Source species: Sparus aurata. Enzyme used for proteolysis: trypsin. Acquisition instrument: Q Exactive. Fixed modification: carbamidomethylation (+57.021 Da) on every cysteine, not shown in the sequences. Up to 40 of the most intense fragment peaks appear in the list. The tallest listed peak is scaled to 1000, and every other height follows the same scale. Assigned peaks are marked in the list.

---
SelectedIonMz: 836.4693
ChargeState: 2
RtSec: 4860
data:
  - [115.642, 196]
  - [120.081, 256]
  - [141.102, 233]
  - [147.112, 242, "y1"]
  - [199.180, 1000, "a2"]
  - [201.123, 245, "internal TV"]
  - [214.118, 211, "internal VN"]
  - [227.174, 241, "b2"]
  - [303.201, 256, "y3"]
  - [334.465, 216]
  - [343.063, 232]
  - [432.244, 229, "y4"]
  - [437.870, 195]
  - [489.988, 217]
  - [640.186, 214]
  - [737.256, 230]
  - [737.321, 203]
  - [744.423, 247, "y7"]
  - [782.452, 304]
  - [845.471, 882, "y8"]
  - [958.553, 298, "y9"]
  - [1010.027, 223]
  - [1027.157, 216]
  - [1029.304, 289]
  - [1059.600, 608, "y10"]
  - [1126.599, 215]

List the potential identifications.
ILGSNQTLTVNVEGVK
Probability correct: 0.99
Not ruled out: none in contention

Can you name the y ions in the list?
y1, y3, y4, y7, y8, y9 and y10.

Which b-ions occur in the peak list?
b2.

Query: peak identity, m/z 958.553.
It is y9 at m/z 958.553: the last 9 residues (LTVNVEGVK), charge 1+.

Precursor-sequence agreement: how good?
We calculate m/z 836.4674, so the error is +2.2 ppm.